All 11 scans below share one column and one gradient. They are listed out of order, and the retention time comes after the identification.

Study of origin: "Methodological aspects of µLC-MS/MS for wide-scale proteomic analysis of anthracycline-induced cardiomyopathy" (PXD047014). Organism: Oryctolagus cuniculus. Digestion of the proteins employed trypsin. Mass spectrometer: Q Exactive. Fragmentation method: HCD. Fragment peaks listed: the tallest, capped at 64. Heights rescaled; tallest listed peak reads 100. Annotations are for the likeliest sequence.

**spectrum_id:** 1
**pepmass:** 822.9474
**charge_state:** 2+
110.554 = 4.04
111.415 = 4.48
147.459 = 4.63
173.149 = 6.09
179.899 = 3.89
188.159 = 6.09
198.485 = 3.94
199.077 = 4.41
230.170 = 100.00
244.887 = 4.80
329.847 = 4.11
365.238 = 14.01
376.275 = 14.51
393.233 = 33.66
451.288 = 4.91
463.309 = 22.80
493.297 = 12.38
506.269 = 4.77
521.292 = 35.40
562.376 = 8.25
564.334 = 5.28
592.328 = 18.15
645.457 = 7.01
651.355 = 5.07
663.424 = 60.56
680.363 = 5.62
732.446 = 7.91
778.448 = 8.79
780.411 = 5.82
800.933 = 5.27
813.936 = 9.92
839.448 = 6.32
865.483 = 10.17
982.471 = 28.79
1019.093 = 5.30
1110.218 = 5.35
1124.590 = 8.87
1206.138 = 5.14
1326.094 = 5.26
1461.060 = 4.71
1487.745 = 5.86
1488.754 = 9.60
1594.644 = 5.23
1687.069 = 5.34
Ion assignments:
230.170 → cleaved tag
663.424 → y4
521.292 → b2
393.233 → b1
982.471 → b7
463.309 → y2
592.328 → b3
376.275 → y1
365.238 → a1
493.297 → a2
865.483 → y6
813.936 → p-H2O^2+
1124.590 → y9
778.448 → y5
562.376 → y3
780.411 → b5
564.334 → a3
ID: (+229.16)-YQASTSN(+0.98)TVSK(+229.16)
Match confidence: very high, 99%
Eluted at 36.1 min

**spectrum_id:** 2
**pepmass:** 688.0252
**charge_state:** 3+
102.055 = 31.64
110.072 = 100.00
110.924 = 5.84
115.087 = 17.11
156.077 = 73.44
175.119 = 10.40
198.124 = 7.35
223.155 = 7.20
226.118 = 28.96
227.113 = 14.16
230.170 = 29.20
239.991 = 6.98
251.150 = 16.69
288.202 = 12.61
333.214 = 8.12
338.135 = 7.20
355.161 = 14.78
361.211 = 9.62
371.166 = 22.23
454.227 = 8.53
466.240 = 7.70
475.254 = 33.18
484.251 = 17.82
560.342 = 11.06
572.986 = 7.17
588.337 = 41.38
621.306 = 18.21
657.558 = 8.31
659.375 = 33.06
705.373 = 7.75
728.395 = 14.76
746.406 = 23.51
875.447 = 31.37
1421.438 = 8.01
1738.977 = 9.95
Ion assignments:
110.072 → Imm-H
156.077 → y1
588.337 → b3
475.254 → b2
659.375 → b4
102.055 → Imm-E
875.447 → b6
230.170 → cleaved tag
226.118 → PQ internal
746.406 → b5
371.166 → y4
621.306 → y6
484.251 → y5
251.150 → LH internal
355.161 → EPQ internal
728.395 → b5-H2O
227.113 → y2
560.342 → a3
361.211 → b1
454.227 → PQEV internal
333.214 → a1
466.240 → y5-H2O
198.124 → PQ-CO internal
223.155 → LH-CO internal
ID: (+229.16)-MNLASEPQEVLHIGSAH
Match confidence: very high, 99%
Eluted at 67.8 min

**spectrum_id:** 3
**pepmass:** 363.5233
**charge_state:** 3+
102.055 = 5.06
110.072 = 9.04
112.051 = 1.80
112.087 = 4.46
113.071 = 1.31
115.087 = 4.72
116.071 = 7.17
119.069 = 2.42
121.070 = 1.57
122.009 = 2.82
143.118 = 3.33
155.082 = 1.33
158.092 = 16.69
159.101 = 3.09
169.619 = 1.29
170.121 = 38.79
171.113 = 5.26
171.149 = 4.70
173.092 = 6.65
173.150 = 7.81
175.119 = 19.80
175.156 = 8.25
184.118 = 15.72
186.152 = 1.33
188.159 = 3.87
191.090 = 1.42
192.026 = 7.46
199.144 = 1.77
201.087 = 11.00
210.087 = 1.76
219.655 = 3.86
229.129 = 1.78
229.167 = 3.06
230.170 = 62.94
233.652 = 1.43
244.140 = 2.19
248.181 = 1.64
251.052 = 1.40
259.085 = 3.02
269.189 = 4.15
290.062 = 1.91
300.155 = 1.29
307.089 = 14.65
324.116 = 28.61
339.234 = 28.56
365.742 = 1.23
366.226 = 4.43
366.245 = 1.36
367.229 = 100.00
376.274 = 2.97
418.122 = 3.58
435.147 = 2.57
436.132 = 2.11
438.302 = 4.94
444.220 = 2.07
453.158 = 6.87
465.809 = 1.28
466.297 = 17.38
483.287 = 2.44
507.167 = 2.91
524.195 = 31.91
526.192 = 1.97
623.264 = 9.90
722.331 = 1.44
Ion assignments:
367.229 → b1
230.170 → cleaved tag
524.195 → y4
324.116 → y2
339.234 → a1
175.119 → y1
466.297 → b2
158.092 → y1-NH3
184.118 → b1^2+
307.089 → y2-NH3
201.087 → AE internal
623.264 → y5
110.072 → Imm-H
453.158 → y3
173.092 → AE-CO internal
171.113 → VA internal
102.055 → Imm-E
438.302 → a2
171.149 → VV-CO internal
112.087 → Imm-R-NH3
143.118 → VA-CO internal
507.167 → y4-NH3
435.147 → y3-H2O
436.132 → y3-NH3
199.144 → VV internal
722.331 → y6
233.652 → b2^2+
300.155 → VAE internal
ID: (+229.16)-HVVAEC(+45.99)R
Match confidence: very high, 99%
Eluted at 31.1 min

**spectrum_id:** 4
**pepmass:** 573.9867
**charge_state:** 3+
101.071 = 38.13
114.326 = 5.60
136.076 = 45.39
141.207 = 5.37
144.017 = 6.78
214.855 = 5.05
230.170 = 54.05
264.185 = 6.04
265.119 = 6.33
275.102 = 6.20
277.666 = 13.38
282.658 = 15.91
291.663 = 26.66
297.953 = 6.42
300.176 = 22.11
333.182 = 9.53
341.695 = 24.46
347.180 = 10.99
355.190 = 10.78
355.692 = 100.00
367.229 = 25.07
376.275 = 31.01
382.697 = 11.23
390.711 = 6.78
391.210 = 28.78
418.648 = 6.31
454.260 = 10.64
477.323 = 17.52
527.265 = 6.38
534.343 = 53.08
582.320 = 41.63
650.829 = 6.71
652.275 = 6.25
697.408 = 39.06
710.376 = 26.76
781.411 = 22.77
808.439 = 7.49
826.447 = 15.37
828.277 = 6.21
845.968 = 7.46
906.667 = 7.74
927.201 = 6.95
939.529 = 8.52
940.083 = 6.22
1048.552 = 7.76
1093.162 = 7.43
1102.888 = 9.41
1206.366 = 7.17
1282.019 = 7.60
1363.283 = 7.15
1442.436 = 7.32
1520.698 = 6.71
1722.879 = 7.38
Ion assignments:
355.692 → b4^2+
230.170 → cleaved tag
534.343 → y3
136.076 → Imm-Y
582.320 → b3
697.408 → y4
101.071 → Imm-Q
376.275 → y1
391.210 → b5^2+
710.376 → b4
291.663 → b3^2+
367.229 → b1
781.411 → b5
477.323 → y2
282.658 → b3-H2O^2+
826.447 → y5
382.697 → b5-NH3^2+
347.180 → b4-NH3^2+
454.260 → b2
939.529 → y6
808.439 → y5-H2O
ID: (+229.16)-HSQQALEYGTK(+229.16)
Match confidence: very high, 99%
Eluted at 34.9 min

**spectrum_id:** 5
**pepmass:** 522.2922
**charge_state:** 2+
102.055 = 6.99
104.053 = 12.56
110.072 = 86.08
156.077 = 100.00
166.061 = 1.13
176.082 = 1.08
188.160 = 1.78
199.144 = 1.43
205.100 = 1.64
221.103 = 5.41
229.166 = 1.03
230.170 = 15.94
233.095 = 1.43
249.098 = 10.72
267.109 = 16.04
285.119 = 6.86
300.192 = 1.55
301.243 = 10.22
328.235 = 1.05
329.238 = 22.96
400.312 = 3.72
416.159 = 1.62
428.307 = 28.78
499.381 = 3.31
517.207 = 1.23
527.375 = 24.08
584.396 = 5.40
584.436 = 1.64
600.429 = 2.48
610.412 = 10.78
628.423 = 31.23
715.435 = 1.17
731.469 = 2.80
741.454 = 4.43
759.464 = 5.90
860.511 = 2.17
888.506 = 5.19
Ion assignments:
156.077 → y1
110.072 → Imm-H
628.423 → b4
428.307 → b2
527.375 → b3
329.238 → b1
267.109 → y2-H2O
230.170 → cleaved tag
104.053 → Imm-M
610.412 → b4-H2O
301.243 → a1
102.055 → Imm-E
285.119 → y2
759.464 → b5
888.506 → b6
741.454 → b5-H2O
400.312 → a2
499.381 → a3
731.469 → a5
600.429 → a4
860.511 → a6
205.100 → TM-CO internal
416.159 → y3
300.192 → VVT internal
233.095 → TM internal
199.144 → VV internal
517.207 → y4
ID: (+229.16)-VVVTMEH
Match confidence: very high, 99%
Eluted at 44.6 min

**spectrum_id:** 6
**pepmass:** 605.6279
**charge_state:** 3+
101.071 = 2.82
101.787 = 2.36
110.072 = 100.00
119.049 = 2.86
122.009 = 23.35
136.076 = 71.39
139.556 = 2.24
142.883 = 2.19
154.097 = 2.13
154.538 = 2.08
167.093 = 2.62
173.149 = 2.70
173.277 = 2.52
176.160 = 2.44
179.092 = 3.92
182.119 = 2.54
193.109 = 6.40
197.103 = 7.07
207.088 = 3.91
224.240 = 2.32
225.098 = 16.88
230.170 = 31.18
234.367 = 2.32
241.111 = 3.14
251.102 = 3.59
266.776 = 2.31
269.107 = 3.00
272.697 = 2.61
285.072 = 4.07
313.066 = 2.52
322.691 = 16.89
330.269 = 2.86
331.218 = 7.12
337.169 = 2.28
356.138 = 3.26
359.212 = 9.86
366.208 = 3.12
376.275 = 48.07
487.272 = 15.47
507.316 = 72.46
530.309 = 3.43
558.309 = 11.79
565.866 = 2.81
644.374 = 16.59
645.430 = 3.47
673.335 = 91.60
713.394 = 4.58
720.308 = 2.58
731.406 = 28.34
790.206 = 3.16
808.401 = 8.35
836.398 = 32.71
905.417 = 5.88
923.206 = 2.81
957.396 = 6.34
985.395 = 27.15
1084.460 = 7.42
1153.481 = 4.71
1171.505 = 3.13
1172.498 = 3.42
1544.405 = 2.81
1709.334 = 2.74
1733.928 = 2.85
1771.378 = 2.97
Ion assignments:
110.072 → Imm-H
673.335 → b4
507.316 → y2
136.076 → Imm-Y
376.275 → y1
836.398 → b5
230.170 → cleaved tag
731.406 → y4
985.395 → b6
322.691 → y3^2+
225.098 → SH internal
644.374 → y3
487.272 → b2
558.309 → b3
359.212 → b1
808.401 → a5
1084.460 → b7
331.218 → a1
197.103 → SH-CO internal
957.396 → a6
1153.481 → b8-H2O
713.394 → y4-H2O
285.072 → YC(+45.99)-CO internal
207.088 → SH-H2O internal
530.309 → a3
1172.498 → b8 M+1
356.138 → SHM internal
241.111 → HM-CO internal
1171.505 → b8
366.208 → y4^2+
269.107 → HM internal
101.071 → Imm-Q
313.066 → YC(+45.99) internal
ID: (+229.16)-EQADYC(+45.99)VSHMK(+229.16)
Match confidence: very high, 99%
Eluted at 53.3 min

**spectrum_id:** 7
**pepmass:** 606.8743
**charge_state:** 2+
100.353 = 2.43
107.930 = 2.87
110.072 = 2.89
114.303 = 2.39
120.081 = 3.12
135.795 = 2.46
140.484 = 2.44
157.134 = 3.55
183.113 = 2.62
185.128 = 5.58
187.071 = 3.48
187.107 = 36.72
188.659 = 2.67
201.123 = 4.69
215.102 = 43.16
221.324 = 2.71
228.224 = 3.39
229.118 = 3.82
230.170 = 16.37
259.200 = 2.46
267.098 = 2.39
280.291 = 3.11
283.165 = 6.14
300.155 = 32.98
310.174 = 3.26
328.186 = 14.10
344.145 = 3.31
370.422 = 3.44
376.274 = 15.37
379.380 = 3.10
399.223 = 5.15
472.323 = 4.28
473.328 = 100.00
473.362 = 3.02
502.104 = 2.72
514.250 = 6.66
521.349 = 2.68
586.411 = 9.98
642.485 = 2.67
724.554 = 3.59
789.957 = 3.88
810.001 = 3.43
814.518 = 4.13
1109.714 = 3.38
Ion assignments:
473.328 → y2
215.102 → b2
187.107 → a2
300.155 → LAD internal
230.170 → cleaved tag
376.274 → y1
328.186 → b3
586.411 → y3
514.250 → b5
185.128 → LA internal
399.223 → b4
201.123 → DL-CO internal
814.518 → y5
229.118 → DL internal
157.134 → LA-CO internal
187.071 → AD internal
310.174 → b3-H2O
ID: DVLADLIPK(+229.16)
Match confidence: very high, 99%
Eluted at 75.3 min

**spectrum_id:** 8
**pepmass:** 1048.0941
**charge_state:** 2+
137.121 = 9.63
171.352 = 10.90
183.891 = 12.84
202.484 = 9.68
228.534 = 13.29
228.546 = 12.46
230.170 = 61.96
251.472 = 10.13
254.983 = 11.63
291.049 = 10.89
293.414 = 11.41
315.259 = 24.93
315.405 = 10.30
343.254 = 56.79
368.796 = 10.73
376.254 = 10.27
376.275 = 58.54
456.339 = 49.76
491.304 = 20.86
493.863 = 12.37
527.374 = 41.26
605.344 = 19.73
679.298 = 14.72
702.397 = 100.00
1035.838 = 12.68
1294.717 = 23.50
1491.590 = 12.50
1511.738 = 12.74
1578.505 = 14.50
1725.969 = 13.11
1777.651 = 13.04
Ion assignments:
702.397 → y4
230.170 → cleaved tag
376.275 → y1
343.254 → b1
456.339 → b2
527.374 → b3
315.259 → a1
1294.717 → b11
491.304 → y2
605.344 → y3
ID: (+229.16)-LIAPVADNEAAVPNN(+0.98)K(+229.16)
Match confidence: very high, 98%
Eluted at 64.3 min

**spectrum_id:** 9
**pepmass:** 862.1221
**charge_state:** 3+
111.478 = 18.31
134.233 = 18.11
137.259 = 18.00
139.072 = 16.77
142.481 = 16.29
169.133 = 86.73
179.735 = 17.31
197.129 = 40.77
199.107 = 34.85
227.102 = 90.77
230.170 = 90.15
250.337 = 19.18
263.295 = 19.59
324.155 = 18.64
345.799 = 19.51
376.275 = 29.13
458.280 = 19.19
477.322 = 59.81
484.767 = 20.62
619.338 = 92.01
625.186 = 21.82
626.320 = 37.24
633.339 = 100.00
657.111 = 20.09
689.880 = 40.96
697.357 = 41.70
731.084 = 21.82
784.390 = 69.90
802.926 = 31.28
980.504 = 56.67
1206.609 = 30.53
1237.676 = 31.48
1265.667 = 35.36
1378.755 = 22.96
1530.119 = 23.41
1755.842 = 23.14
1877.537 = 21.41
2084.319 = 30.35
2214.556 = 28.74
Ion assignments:
633.339 → b9^2+
227.102 → PE internal
230.170 → cleaved tag
169.133 → PV-CO internal
784.390 → y5
477.322 → y2
980.504 → y7
697.357 → y4
689.880 → b10^2+
197.129 → PV internal
626.320 → y3
1265.667 → b9
199.107 → PE-CO internal
1237.676 → a9
802.926 → b12^2+
1206.609 → y9
376.275 → y1
1378.755 → b10
484.767 → b6^2+
458.280 → b2
324.155 → PEP internal
ID: (+229.16)-EVRPQEAPELPEPVSAC(+45.99)TK(+229.16)
Match confidence: very high, 99%
Eluted at 67.9 min

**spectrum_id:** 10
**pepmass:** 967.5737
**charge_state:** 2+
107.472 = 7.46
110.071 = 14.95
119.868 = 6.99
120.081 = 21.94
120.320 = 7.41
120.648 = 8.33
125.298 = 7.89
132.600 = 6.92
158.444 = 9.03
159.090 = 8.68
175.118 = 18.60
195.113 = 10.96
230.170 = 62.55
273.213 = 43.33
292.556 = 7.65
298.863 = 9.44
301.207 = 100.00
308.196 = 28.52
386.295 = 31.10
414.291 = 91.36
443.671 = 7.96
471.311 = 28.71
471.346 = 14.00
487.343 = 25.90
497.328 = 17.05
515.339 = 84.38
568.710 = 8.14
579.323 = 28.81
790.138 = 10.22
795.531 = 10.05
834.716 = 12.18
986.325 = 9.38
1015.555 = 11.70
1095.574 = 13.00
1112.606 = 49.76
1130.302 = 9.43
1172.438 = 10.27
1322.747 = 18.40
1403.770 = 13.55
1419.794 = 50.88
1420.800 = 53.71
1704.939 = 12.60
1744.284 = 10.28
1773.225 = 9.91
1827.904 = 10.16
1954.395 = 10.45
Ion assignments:
301.207 → b1
414.291 → b2
515.339 → b3
230.170 → cleaved tag
1420.800 → y13 M+1
1419.794 → y13
1112.606 → y10
273.213 → a1
386.295 → a2
579.323 → y5
308.196 → PPL internal
487.343 → a3
120.081 → Imm-F
175.118 → y1
1322.747 → y12
497.328 → b3-H2O
1095.574 → y10-NH3
1015.555 → y9
195.113 → PP internal
ID: (+229.16)-ALTPPLPPLPEASVFR
Match confidence: very high, 99%
Eluted at 84.7 min

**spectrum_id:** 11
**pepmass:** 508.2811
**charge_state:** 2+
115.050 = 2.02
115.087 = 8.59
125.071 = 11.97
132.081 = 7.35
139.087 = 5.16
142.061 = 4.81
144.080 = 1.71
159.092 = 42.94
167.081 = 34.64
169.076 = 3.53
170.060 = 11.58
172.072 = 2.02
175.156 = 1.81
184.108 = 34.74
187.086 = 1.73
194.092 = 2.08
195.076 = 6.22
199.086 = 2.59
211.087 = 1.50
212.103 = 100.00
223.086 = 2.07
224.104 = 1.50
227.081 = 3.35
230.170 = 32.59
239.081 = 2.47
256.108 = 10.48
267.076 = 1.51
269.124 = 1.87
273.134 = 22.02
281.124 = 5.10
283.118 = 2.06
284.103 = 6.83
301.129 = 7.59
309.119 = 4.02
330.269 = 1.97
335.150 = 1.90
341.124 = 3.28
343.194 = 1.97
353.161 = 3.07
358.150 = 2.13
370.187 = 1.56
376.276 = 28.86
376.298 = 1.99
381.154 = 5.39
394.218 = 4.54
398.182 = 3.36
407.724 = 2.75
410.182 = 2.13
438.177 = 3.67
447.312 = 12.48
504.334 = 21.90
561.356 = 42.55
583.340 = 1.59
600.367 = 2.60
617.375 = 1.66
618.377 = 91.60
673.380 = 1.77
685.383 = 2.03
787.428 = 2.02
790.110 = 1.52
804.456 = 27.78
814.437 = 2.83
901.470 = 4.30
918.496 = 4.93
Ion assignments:
212.103 → b2
618.377 → y5
159.092 → Imm-W
561.356 → y4
184.108 → a2
230.170 → cleaved tag
376.276 → y1
804.456 → y6
273.134 → NW-CO internal
504.334 → y3
447.312 → y2
301.129 → NW internal
195.076 → b2-NH3
381.154 → b3-NH3
918.496 → y7
394.218 → y6-NH3^2+
901.470 → y7-NH3
438.177 → b4-NH3
398.182 → b3
358.150 → NWG internal
194.092 → b2-H2O
787.428 → y6-NH3
172.072 → GGG internal
115.050 → GG internal
370.187 → a3
ID: PNWGGGAK(+229.16)
Match confidence: very high, 99%
Eluted at 29.3 min